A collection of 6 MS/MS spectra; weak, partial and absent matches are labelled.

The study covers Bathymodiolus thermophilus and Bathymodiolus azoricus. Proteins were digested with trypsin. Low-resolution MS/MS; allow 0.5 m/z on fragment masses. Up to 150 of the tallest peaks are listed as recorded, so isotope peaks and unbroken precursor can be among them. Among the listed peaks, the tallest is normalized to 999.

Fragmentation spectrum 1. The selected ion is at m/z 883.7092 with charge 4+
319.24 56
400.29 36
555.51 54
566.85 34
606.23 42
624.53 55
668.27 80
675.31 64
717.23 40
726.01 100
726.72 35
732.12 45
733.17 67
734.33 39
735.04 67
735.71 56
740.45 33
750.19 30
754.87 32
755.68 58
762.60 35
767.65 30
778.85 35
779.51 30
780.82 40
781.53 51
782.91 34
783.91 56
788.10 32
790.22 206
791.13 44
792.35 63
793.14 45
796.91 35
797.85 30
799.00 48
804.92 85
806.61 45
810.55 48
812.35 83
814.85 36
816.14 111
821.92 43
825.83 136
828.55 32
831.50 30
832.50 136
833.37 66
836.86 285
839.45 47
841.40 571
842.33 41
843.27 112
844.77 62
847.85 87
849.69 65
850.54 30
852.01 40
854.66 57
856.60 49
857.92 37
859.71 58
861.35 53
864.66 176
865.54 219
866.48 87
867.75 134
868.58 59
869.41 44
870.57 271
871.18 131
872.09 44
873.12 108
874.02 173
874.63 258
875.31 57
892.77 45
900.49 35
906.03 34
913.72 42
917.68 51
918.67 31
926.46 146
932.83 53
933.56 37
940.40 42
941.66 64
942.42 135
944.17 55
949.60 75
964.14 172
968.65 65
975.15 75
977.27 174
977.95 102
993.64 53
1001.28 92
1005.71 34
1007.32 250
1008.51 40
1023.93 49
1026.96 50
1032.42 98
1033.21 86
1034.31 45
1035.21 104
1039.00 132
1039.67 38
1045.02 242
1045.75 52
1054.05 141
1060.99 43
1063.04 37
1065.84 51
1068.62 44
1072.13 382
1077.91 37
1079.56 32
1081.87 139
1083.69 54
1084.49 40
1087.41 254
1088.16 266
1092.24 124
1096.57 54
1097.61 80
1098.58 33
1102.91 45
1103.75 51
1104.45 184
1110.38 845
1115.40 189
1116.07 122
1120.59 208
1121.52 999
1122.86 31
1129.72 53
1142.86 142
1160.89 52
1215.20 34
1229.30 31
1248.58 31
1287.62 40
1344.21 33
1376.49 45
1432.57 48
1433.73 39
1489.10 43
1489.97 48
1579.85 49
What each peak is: 319.24 (y3 +N(deam)GK), 781.53 (y7), 1097.61 (y10 +NTT), 942.42 (y17++), 977.95 (y18++ +A), 1035.21 (y19++ +D), 1092.24 (y20++ +N), 1142.86 (y21++ +T), 804.92 (y22+++ +K), 843.27 (y23+++ +D), 1007.32 (y27+++), 1045.02 (y28+++ +L), 1121.52 (y31+++ +TGA), 1005.71 (b10), 1120.59 (b11 +D), 790.22 (b15++), 825.83 (b16++ +A), 1032.42 (b20++), 1072.13 (b30+++), 1110.38 (b31+++ +N(deam)), 865.54 (y8-NH3), 873.12 (b17-H2O++), 1088.16 (b21-H2O++), 1039.00 (b29+++ or y28-H2O+++), 866.48 (y8-NH3 13C), 1098.58 (y10 13C)
ID: GITGALELHLDKTNDAIADDEKNNTTLIHVN(deam)GK (prob. 90%)
Share of listed intensity explained: 37% | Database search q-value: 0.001

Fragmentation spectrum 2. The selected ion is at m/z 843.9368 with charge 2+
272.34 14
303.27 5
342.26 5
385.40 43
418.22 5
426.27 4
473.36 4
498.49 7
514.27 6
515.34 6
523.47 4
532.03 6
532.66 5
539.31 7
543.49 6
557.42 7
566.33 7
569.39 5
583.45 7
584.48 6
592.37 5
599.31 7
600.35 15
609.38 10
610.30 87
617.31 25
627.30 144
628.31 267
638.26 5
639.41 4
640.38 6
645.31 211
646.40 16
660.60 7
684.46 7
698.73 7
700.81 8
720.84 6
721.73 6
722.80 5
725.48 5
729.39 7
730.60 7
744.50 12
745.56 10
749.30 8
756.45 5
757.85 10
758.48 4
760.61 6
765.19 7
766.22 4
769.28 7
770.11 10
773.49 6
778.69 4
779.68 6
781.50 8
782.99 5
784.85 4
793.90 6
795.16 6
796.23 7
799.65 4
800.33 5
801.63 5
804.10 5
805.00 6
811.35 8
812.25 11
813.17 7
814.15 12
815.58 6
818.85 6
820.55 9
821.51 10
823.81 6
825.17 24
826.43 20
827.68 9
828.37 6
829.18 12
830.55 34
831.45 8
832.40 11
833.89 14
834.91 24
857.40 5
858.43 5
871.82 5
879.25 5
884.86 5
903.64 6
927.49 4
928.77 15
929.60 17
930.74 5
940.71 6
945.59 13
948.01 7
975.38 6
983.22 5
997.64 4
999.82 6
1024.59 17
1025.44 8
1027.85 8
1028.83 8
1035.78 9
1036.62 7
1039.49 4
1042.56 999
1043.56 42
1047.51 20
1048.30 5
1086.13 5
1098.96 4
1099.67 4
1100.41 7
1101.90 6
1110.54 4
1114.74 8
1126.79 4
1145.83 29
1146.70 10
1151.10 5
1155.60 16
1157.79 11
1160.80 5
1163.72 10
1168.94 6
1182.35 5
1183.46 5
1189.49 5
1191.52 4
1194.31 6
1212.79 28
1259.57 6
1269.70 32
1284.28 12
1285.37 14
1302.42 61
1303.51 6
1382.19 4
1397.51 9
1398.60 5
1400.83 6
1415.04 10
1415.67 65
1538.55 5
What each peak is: none made
ID: not identified

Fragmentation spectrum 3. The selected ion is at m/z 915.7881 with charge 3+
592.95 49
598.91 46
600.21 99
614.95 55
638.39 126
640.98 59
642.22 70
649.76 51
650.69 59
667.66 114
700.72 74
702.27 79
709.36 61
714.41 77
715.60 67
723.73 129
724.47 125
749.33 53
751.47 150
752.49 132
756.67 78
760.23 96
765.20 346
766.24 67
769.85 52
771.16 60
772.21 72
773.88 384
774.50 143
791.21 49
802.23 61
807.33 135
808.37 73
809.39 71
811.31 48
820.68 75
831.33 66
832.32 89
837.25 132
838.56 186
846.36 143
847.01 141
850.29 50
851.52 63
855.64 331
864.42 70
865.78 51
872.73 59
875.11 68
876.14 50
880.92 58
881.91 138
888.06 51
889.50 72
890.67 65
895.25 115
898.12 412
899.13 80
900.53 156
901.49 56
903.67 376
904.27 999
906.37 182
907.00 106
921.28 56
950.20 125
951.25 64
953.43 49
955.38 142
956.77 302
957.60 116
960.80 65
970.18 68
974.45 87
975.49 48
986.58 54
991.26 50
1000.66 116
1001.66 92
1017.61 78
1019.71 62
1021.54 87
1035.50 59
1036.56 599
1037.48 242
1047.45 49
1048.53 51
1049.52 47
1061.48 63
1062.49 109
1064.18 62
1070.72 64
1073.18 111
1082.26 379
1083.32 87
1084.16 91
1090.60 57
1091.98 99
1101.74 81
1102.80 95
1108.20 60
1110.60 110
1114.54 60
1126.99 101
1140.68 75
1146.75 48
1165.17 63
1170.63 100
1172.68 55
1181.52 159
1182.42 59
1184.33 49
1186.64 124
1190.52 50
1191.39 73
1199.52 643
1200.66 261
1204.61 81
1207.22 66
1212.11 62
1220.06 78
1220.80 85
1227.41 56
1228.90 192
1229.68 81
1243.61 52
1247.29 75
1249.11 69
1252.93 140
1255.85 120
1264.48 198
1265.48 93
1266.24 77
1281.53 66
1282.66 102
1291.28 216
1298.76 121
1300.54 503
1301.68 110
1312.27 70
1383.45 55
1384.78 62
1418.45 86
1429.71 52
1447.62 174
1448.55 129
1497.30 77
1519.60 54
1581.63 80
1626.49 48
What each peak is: 807.33 (y7), 1036.56 (y9 +N(deam)N), 1199.52 (y10 +Y), 600.21 (y10++), 1300.54 (y11 +T), 1447.62 (y12 +F), 724.47 (y12++), 760.23 (y13++ +A), 1110.60 (y20++), 1252.93 (y23++ +GVK), 864.42 (b9), 1298.76 (b13), 773.88 (b15++ +FT), 855.64 (b16++ +Y), 1228.90 (b22++), 1264.48 (b23++ +A), 1181.52 (y10-H2O), 1291.28 (b24-H2O++), 846.36 (b9-H2O or b16-H2O++), 808.37 (y7 13C), 1037.48 (y9 13C), 1182.42 (y10-H2O 13C), 1200.66 (y10 13C), 1301.68 (y11 13C), 1448.55 (y12 13C)
ID: QIGVKPGSPEAYAFTYN(deam)NFEELAAK (prob. 50%); alternatively QIGVKPGSPEAYAFTYNN(deam)FEELAAK (prob. 40%)

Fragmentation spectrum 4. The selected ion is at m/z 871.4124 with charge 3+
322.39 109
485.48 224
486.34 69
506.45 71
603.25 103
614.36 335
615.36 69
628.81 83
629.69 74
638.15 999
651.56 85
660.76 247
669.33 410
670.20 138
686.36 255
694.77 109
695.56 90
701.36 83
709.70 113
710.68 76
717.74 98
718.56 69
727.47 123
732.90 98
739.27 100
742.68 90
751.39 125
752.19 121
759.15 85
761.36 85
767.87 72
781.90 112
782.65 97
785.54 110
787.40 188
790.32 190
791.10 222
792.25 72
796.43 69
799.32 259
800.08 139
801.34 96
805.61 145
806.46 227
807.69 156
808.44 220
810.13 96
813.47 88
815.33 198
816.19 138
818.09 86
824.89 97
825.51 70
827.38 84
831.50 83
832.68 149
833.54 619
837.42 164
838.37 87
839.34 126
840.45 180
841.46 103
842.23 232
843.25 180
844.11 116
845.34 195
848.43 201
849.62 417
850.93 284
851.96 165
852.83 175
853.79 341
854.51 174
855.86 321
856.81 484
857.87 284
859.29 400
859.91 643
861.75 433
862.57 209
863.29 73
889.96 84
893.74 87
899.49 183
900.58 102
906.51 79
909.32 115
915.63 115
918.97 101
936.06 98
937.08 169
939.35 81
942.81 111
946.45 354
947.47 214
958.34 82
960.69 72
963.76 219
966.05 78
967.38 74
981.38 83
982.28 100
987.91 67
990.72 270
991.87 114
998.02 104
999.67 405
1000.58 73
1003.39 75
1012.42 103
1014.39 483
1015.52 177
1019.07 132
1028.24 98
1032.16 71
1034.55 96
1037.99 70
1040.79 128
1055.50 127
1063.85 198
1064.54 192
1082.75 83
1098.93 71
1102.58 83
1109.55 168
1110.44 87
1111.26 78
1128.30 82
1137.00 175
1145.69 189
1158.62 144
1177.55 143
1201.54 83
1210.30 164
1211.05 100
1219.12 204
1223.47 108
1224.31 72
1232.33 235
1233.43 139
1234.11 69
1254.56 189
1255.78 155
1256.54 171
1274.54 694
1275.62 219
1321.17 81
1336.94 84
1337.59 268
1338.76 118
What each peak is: 614.36 (y4), 1014.39 (y8), 1177.55 (y9 +Y), 1274.54 (y10 +P), 694.77 (y11++ +N), 833.54 (y13++ +YN), 889.96 (y14++ +I), 946.45 (b9), 1109.55 (b10 +Y), 1223.47 (b11 +N), 1337.59 (b12 +N), 669.33 (b12++), 799.32 (b14++ +PY), 856.81 (b15++ +N(deam)), 999.67 (b18++ +GDI), 1145.69 (b20++ +EY), 1219.12 (b21++ +F), 1256.54 (y10-H2O), 815.33 (b8-H2O), 615.36 (y4 13C), 947.47 (b9 13C), 1015.52 (y8 13C), 1110.44 (b10 13C), 1224.31 (b11 13C), 1275.62 (y10 13C), 1338.76 (b12 13C)
ID: KGNTGDIFIYNNPYN(deam)GDIEYFR as its M+1 isotope (prob. 90%)
Share of listed intensity explained: 27%

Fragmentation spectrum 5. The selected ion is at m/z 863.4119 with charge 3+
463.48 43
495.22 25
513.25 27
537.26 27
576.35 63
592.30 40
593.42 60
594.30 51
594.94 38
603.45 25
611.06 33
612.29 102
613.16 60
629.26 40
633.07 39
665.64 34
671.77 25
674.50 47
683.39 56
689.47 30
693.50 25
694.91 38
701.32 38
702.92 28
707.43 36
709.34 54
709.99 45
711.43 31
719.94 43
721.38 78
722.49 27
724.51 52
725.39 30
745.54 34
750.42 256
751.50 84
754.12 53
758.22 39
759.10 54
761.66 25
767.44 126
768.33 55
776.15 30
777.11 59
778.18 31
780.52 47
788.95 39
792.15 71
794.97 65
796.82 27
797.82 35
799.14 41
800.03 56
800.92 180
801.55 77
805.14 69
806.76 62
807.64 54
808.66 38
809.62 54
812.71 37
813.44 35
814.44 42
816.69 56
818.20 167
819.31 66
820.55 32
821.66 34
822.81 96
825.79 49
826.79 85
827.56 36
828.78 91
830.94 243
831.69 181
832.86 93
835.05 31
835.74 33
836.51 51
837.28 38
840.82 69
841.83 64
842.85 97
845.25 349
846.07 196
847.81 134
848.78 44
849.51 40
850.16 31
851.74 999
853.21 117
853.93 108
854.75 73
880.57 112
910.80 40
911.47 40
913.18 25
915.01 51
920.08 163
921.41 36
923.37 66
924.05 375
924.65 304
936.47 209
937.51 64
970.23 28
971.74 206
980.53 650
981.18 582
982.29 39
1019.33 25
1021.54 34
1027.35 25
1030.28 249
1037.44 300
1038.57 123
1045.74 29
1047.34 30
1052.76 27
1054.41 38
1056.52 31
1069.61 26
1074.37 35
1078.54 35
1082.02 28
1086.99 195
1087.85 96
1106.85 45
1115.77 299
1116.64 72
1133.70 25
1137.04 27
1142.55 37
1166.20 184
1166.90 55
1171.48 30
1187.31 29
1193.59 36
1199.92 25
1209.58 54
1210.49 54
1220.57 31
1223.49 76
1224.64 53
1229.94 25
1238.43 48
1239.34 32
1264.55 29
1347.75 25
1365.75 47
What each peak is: 592.30 (y6), 750.42 (y8 +GT), 936.47 (y10 +AD), 1037.44 (y11 +T), 1223.49 (y12 +W), 830.94 (y16++), 880.57 (y17++ +V), 924.05 (y18++ +S), 980.53 (y19++ +L), 1030.28 (y20++ +V), 1086.99 (y21++ +N), 1115.77 (y22++ +G), 1166.20 (y23++ +T), 629.26 (b7), 1056.52 (b11), 1193.59 (b12 +D(na)), 1264.55 (b13 +A), 1365.75 (b14 +T), 826.79 (b16++ +WT), 920.08 (b18++ +AD), 818.20 (b16-H2O++), 612.29 (b7-NH3 or y12++), 751.50 (y8 13C), 937.51 (y10 13C), 1224.64 (y12 13C)
ID: LGSTGNVLSVQDATWTADGTESAGTK with a sodium ion in place of a proton (+21.982 Da); the site is not settled (prob. 90%)

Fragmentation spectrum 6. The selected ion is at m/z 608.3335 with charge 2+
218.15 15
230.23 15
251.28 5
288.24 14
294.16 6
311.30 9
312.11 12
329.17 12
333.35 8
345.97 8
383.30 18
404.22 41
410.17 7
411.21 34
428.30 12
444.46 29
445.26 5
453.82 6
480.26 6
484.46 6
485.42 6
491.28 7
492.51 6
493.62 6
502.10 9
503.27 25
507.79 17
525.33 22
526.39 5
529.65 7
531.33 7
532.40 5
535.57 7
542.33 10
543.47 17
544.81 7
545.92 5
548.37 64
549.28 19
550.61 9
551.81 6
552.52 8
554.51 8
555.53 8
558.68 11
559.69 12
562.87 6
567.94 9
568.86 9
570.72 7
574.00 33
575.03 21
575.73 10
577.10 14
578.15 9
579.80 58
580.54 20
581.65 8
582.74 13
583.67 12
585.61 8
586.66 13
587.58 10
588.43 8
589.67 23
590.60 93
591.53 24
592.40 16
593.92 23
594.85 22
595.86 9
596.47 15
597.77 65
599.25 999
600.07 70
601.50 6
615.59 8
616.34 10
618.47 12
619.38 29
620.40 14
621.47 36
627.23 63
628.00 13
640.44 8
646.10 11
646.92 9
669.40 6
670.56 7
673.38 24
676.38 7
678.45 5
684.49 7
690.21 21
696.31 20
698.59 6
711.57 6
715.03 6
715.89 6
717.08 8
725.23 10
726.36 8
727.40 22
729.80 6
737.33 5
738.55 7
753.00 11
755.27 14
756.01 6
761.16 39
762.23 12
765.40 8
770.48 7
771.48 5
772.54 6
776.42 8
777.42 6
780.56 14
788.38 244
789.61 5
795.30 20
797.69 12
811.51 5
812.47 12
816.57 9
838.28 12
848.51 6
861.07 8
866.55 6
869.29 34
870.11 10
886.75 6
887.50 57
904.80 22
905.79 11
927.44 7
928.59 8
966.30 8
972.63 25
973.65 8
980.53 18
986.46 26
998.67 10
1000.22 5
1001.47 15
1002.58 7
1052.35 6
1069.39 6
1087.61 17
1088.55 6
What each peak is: 404.22 (y4), 503.27 (y5 +V), 673.38 (y7 +GL), 788.38 (y8 +N(deam)), 887.50 (y9 +V), 444.46 (y9++), 986.46 (y10 +V), 411.21 (b4-NH3), 525.33 (b5-H2O), 599.25 (parent-H2O++), 526.39 (b5-H2O 13C)
ID: QTVVN(deam)GLVADAK (prob. 98%)
Share of listed intensity explained: 44% | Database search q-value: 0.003